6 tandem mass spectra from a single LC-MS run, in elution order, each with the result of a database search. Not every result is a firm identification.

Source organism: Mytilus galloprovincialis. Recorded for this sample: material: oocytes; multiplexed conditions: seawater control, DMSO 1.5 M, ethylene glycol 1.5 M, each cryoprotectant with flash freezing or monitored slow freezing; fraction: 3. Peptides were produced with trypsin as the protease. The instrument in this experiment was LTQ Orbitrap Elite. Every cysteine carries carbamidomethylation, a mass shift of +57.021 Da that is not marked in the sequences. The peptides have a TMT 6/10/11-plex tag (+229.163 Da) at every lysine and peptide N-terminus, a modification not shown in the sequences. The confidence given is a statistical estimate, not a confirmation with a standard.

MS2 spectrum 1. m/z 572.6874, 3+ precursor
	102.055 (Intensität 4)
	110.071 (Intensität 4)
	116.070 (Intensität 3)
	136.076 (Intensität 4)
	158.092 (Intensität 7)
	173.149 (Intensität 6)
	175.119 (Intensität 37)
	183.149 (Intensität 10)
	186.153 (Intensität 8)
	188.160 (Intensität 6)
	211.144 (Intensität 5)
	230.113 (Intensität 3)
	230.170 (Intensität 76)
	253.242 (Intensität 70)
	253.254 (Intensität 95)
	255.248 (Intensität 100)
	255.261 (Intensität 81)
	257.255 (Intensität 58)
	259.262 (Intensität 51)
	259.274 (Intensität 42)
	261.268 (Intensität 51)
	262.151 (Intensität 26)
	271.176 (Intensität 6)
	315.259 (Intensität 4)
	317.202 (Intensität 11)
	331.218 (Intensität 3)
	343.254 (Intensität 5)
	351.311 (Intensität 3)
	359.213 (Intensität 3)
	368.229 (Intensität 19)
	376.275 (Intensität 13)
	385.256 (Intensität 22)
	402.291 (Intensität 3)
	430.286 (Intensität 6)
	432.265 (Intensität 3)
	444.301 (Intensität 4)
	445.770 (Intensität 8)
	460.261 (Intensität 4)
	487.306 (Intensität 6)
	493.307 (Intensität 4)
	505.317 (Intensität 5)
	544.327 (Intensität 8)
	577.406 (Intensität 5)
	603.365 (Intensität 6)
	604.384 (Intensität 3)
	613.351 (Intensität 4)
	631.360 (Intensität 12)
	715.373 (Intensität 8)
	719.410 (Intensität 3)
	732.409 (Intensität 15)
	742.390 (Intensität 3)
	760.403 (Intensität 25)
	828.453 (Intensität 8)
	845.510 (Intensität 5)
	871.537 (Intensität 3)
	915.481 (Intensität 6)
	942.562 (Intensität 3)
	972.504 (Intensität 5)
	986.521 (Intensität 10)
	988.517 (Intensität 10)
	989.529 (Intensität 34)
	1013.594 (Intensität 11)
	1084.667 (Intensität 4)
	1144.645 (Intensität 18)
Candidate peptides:
- EKEPAVVEK - very likely, 90%
Elemental formula: C69[13C]12H137N14[15N]3O22
Mass error: -2.0 ppm
Explained intensity: 12%
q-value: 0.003
Observed mass: 1715.040 Da
Identified fragments:
	102.055 (Intensität 4) imm E
	110.071 (Intensität 4) none
	116.070 (Intensität 3) none
	136.076 (Intensität 4) none
	158.092 (Intensität 7) none
	173.149 (Intensität 6) none
	175.119 (Intensität 37) none
	183.149 (Intensität 10) none
	186.153 (Intensität 8) none
	188.160 (Intensität 6) none
	211.144 (Intensität 5) none
	230.113 (Intensität 3) none
	230.170 (Intensität 76) tag ion
	253.242 (Intensität 70) none
	253.254 (Intensität 95) none
	255.248 (Intensität 100) none
	255.261 (Intensität 81) none
	257.255 (Intensität 58) none
	259.262 (Intensität 51) none
	259.274 (Intensität 42) none
	261.268 (Intensität 51) none
	262.151 (Intensität 26) none
	271.176 (Intensität 6) none
	315.259 (Intensität 4) none
	317.202 (Intensität 11) none
	331.218 (Intensität 3) a1
	343.254 (Intensität 5) none
	351.311 (Intensität 3) none
	359.213 (Intensität 3) b1
	368.229 (Intensität 19) none
	376.275 (Intensität 13) y1
	385.256 (Intensität 22) none
	402.291 (Intensität 3) none
	430.286 (Intensität 6) none
	432.265 (Intensität 3) none
	444.301 (Intensität 4) none
	445.770 (Intensität 8) none
	460.261 (Intensität 4) none
	487.306 (Intensität 6) y2-H2O
	493.307 (Intensität 4) none
	505.317 (Intensität 5) y2
	544.327 (Intensität 8) none
	577.406 (Intensität 5) none
	603.365 (Intensität 6) none
	604.384 (Intensität 3) y3
	613.351 (Intensität 4) none
	631.360 (Intensität 12) none
	715.373 (Intensität 8) none
	719.410 (Intensität 3) none
	732.409 (Intensität 15) none
	742.390 (Intensität 3) none
	760.403 (Intensität 25) none
	828.453 (Intensität 8) none
	845.510 (Intensität 5) b3
	871.537 (Intensität 3) y6
	915.481 (Intensität 6) none
	942.562 (Intensität 3) b4
	972.504 (Intensität 5) none
	986.521 (Intensität 10) none
	988.517 (Intensität 10) none
	989.529 (Intensität 34) none
	1013.594 (Intensität 11) b5
	1084.667 (Intensität 4) none
	1144.645 (Intensität 18) none
Likely interfering peptide: SLGGSEPLR, 2+, precursor 572.83. Ions: 175.119 = y1 | 385.256 = y3 | 430.286 = b2 | 544.327 = b4 | 631.360 = b5 | 715.373 = y7 | 760.403 = b6 | 828.453 = y8

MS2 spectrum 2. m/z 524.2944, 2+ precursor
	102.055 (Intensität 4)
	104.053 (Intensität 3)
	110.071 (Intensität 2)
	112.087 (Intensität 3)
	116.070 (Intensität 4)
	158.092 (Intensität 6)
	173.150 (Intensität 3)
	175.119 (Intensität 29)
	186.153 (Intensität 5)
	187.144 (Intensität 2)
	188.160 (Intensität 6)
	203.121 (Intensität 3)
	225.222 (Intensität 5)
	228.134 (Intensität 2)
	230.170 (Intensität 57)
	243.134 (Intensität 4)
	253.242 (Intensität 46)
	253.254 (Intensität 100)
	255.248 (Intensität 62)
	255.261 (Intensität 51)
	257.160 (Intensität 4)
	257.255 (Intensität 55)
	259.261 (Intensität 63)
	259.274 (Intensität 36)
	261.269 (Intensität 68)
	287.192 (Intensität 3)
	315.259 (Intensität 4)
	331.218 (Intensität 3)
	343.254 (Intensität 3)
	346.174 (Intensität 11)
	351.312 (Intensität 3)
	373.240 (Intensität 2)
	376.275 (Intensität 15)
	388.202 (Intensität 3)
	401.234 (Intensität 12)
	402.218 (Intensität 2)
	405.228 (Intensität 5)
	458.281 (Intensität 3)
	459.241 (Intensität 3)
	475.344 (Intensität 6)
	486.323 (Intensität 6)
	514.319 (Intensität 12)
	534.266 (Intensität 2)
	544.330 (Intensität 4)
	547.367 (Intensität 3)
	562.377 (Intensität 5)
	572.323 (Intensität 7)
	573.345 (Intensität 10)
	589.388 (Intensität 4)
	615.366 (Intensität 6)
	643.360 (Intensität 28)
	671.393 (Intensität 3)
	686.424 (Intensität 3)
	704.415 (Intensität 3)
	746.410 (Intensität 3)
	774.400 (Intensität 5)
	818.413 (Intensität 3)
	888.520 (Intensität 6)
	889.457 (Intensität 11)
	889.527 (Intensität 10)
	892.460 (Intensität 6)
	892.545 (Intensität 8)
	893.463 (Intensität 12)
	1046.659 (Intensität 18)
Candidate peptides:
- GNLEMVR - very likely, 85%
Elemental formula: C41[13C]4H79N12[15N]O13S
Mass error: -0.3 ppm
Explained intensity: 22%
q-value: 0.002
Observed mass: 1046.574 Da
Identified fragments:
	102.055 (Intensität 4) imm E
	104.053 (Intensität 3) imm M
	110.071 (Intensität 2) none
	112.087 (Intensität 3) imm R-NH3
	116.070 (Intensität 4) none
	158.092 (Intensität 6) y1-NH3
	173.150 (Intensität 3) none
	175.119 (Intensität 29) y1
	186.153 (Intensität 5) none
	187.144 (Intensität 2) none
	188.160 (Intensität 6) none
	203.121 (Intensität 3) none
	225.222 (Intensität 5) none
	228.134 (Intensität 2) none
	230.170 (Intensität 57) tag ion
	243.134 (Intensität 4) none
	253.242 (Intensität 46) none
	253.254 (Intensität 100) none
	255.248 (Intensität 62) none
	255.261 (Intensität 51) none
	257.160 (Intensität 4) y2-NH3
	257.255 (Intensität 55) none
	259.261 (Intensität 63) none
	259.274 (Intensität 36) none
	261.269 (Intensität 68) none
	287.192 (Intensität 3) b1
	315.259 (Intensität 4) none
	331.218 (Intensität 3) none
	343.254 (Intensität 3) none
	346.174 (Intensität 11) none
	351.312 (Intensität 3) none
	373.240 (Intensität 2) a2
	376.275 (Intensität 15) none
	388.202 (Intensität 3) y3-NH3
	401.234 (Intensität 12) b2
	402.218 (Intensität 2) none
	405.228 (Intensität 5) y3
	458.281 (Intensität 3) none
	459.241 (Intensität 3) none
	475.344 (Intensität 6) none
	486.323 (Intensität 6) a3
	514.319 (Intensität 12) b3
	534.266 (Intensität 2) y4
	544.330 (Intensität 4) none
	547.367 (Intensität 3) none
	562.377 (Intensität 5) none
	572.323 (Intensität 7) none
	573.345 (Intensität 10) none
	589.388 (Intensität 4) none
	615.366 (Intensität 6) a4
	643.360 (Intensität 28) b4
	671.393 (Intensität 3) none
	686.424 (Intensität 3) none
	704.415 (Intensität 3) none
	746.410 (Intensität 3) a5
	774.400 (Intensität 5) b5
	818.413 (Intensität 3) none
	888.520 (Intensität 6) none
	889.457 (Intensität 11) none
	889.527 (Intensität 10) none
	892.460 (Intensität 6) none
	892.545 (Intensität 8) none
	893.463 (Intensität 12) none
	1046.659 (Intensität 18) none

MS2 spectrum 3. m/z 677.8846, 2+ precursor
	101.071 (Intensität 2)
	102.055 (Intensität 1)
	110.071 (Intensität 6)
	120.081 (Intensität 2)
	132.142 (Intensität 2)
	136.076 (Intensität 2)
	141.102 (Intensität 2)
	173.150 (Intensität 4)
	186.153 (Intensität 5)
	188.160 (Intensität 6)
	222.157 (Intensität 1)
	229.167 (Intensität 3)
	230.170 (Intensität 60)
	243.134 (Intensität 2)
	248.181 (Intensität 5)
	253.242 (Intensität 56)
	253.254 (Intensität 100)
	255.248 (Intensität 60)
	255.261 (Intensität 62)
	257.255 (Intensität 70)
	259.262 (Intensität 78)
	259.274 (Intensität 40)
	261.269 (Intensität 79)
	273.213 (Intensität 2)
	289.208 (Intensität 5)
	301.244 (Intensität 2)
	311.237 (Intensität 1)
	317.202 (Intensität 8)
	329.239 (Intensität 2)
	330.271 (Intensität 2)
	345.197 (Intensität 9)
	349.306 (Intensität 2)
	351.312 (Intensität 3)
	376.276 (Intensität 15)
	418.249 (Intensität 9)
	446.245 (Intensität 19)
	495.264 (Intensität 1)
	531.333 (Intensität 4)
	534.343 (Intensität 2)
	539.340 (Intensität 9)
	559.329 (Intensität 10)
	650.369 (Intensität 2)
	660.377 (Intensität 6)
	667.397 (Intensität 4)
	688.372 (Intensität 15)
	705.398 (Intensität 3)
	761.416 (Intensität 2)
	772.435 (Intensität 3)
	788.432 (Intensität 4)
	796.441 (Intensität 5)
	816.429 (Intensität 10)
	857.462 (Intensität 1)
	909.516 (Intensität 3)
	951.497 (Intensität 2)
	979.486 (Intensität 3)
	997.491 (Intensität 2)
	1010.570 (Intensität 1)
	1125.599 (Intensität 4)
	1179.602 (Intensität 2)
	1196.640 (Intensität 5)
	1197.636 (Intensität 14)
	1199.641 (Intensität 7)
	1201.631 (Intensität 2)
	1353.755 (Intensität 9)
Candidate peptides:
- SELEQYK - likely, 80%
Observed mass: 1353.755 Da
Identified fragments:
	101.071 (Intensität 2) imm Q
	102.055 (Intensität 1) imm E
	110.071 (Intensität 6) none
	120.081 (Intensität 2) none
	132.142 (Intensität 2) none
	136.076 (Intensität 2) imm Y
	141.102 (Intensität 2) none
	173.150 (Intensität 4) none
	186.153 (Intensität 5) none
	188.160 (Intensität 6) none
	222.157 (Intensität 1) none
	229.167 (Intensität 3) none
	230.170 (Intensität 60) tag ion
	243.134 (Intensität 2) none
	248.181 (Intensität 5) none
	253.242 (Intensität 56) none
	253.254 (Intensität 100) none
	255.248 (Intensität 60) none
	255.261 (Intensität 62) none
	257.255 (Intensität 70) none
	259.262 (Intensität 78) none
	259.274 (Intensität 40) none
	261.269 (Intensität 79) none
	273.213 (Intensität 2) none
	289.208 (Intensität 5) a1
	301.244 (Intensität 2) none
	311.237 (Intensität 1) none
	317.202 (Intensität 8) b1
	329.239 (Intensität 2) none
	330.271 (Intensität 2) none
	345.197 (Intensität 9) none
	349.306 (Intensität 2) none
	351.312 (Intensität 3) none
	376.276 (Intensität 15) y1
	418.249 (Intensität 9) a2
	446.245 (Intensität 19) b2
	495.264 (Intensität 1) none
	531.333 (Intensität 4) a3
	534.343 (Intensität 2) none
	539.340 (Intensität 9) y2
	559.329 (Intensität 10) b3
	650.369 (Intensität 2) y3-NH3
	660.377 (Intensität 6) a4
	667.397 (Intensität 4) y3
	688.372 (Intensität 15) b4
	705.398 (Intensität 3) none
	761.416 (Intensität 2) none
	772.435 (Intensität 3) none
	788.432 (Intensität 4) a5
	796.441 (Intensität 5) y4
	816.429 (Intensität 10) b5
	857.462 (Intensität 1) none
	909.516 (Intensität 3) y5
	951.497 (Intensität 2) a6
	979.486 (Intensität 3) b6
	997.491 (Intensität 2) none
	1010.570 (Intensität 1) none
	1125.599 (Intensität 4) none
	1179.602 (Intensität 2) none
	1196.640 (Intensität 5) none
	1197.636 (Intensität 14) none
	1199.641 (Intensität 7) none
	1201.631 (Intensität 2) none
	1353.755 (Intensität 9) none

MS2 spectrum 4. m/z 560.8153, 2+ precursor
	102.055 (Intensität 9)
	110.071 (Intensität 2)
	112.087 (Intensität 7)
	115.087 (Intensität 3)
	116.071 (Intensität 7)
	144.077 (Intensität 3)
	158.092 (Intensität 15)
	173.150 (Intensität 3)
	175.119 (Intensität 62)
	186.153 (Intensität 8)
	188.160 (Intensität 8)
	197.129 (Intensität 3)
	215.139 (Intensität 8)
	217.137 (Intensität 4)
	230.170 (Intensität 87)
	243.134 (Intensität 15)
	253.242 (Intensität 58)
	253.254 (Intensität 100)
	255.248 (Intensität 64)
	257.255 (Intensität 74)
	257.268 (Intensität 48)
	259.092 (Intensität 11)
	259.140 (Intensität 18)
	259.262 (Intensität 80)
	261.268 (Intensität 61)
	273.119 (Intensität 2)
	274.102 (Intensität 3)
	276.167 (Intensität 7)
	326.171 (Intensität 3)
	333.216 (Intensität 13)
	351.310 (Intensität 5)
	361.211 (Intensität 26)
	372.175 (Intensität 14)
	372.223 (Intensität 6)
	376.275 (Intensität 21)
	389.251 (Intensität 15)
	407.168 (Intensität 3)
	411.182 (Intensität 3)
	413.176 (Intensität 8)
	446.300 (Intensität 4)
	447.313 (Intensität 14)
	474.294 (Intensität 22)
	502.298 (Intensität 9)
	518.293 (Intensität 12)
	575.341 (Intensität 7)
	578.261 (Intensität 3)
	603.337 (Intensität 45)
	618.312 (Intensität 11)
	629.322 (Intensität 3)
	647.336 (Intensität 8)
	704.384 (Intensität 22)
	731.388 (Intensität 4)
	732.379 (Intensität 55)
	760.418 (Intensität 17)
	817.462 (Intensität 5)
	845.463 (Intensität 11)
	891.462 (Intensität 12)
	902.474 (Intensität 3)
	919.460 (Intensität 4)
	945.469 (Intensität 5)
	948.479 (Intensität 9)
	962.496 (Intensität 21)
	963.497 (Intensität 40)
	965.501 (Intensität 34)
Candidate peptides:
- MIEELTR - very likely, 90%
Elemental formula: C45[13C]4H86N11[15N]O15S
Mass error: -0.0 ppm
Explained intensity: 38%
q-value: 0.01
Observed mass: 1119.616 Da
Identified fragments:
	102.055 (Intensität 9) imm E
	110.071 (Intensität 2) none
	112.087 (Intensität 7) imm R-NH3
	115.087 (Intensität 3) none
	116.071 (Intensität 7) none
	144.077 (Intensität 3) none
	158.092 (Intensität 15) y1-NH3
	173.150 (Intensität 3) none
	175.119 (Intensität 62) y1
	186.153 (Intensität 8) none
	188.160 (Intensität 8) none
	197.129 (Intensität 3) none
	215.139 (Intensität 8) none
	217.137 (Intensität 4) none
	230.170 (Intensität 87) tag ion
	243.134 (Intensität 15) none
	253.242 (Intensität 58) none
	253.254 (Intensität 100) none
	255.248 (Intensität 64) none
	257.255 (Intensität 74) none
	257.268 (Intensität 48) none
	259.092 (Intensität 11) none
	259.140 (Intensität 18) y2-NH3
	259.262 (Intensität 80) none
	261.268 (Intensität 61) none
	273.119 (Intensität 2) none
	274.102 (Intensität 3) none
	276.167 (Intensität 7) y2
	326.171 (Intensität 3) none
	333.216 (Intensität 13) a1
	351.310 (Intensität 5) none
	361.211 (Intensität 26) b1
	372.175 (Intensität 14) internal IEE
	372.223 (Intensität 6) y3-NH3
	376.275 (Intensität 21) none
	389.251 (Intensität 15) y3
	407.168 (Intensität 3) none
	411.182 (Intensität 3) none
	413.176 (Intensität 8) none
	446.300 (Intensität 4) a2
	447.313 (Intensität 14) none
	474.294 (Intensität 22) b2
	502.298 (Intensität 9) none
	518.293 (Intensität 12) y4
	575.341 (Intensität 7) a3
	578.261 (Intensität 3) none
	603.337 (Intensität 45) b3
	618.312 (Intensität 11) none
	629.322 (Intensität 3) y5-H2O
	647.336 (Intensität 8) y5
	704.384 (Intensität 22) a4
	731.388 (Intensität 4) none
	732.379 (Intensität 55) b4
	760.418 (Intensität 17) y6
	817.462 (Intensität 5) none
	845.463 (Intensität 11) b5
	891.462 (Intensität 12) none
	902.474 (Intensität 3) none
	919.460 (Intensität 4) none
	945.469 (Intensität 5) none
	948.479 (Intensität 9) none
	962.496 (Intensität 21) none
	963.497 (Intensität 40) none
	965.501 (Intensität 34) none

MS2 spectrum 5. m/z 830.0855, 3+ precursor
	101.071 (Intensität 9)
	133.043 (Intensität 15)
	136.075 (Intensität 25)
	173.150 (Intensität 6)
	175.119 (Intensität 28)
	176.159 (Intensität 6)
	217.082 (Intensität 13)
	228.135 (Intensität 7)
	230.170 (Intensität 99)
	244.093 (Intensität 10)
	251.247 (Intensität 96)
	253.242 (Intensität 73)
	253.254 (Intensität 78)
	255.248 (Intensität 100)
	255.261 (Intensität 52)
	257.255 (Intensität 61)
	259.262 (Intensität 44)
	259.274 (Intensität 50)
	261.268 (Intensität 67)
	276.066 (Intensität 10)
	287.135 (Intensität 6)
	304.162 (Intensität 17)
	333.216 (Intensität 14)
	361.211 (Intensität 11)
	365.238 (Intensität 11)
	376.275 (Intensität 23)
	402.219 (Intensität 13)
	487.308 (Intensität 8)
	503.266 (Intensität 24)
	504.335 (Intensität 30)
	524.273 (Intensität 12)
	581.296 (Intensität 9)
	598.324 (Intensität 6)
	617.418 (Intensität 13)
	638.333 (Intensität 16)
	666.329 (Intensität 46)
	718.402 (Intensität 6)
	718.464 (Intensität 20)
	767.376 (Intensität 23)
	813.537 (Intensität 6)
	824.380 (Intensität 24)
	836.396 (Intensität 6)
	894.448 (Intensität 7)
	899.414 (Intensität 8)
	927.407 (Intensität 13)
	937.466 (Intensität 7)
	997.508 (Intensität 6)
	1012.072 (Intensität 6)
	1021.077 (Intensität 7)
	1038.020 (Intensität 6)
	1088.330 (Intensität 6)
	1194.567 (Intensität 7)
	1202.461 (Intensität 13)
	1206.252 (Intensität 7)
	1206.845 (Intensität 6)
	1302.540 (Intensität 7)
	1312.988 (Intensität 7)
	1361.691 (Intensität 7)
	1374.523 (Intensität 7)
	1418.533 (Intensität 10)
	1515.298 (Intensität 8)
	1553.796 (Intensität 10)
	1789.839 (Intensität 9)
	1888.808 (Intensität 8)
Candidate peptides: no peptide assigned
Observed mass: 2487.235 Da
A peptide near this m/z would explain some peaks: GDTYTCCDTDQLITIQK, 3+, precursor 830.75. Ions: 376.275 = y1 | 402.219 = b2 | 503.266 = b3 | 504.335 = y2 | 617.418 = y3 | 666.329 = b4 | 718.464 = y4 | 767.376 = b5 | 927.407 = b6 | 1202.461 = b8 | 1418.533 = b10

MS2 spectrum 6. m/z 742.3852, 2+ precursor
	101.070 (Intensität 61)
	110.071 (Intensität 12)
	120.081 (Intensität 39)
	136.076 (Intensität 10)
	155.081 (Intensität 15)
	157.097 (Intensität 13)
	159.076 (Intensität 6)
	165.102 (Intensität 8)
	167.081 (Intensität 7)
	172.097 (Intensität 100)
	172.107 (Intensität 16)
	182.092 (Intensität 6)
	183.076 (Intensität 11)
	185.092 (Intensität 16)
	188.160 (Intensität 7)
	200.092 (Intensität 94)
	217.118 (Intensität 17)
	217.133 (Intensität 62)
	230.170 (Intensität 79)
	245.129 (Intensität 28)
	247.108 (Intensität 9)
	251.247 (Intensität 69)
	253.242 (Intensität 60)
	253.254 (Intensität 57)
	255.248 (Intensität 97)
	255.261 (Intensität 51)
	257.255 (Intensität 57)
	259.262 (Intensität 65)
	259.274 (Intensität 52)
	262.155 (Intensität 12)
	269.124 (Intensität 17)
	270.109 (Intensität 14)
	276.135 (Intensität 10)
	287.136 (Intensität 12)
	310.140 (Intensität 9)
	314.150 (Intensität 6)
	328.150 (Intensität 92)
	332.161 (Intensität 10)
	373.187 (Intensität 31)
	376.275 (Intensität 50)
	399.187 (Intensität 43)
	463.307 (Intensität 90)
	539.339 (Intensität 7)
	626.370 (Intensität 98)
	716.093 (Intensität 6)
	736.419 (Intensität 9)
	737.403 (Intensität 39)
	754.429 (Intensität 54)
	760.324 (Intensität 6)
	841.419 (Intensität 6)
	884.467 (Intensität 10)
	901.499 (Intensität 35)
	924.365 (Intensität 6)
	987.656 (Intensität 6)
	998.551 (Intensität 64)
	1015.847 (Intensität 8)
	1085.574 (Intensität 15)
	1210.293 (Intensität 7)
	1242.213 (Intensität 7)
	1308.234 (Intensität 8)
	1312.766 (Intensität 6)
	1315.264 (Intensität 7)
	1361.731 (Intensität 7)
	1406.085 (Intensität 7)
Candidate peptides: unidentified
Observed mass: 1482.756 Da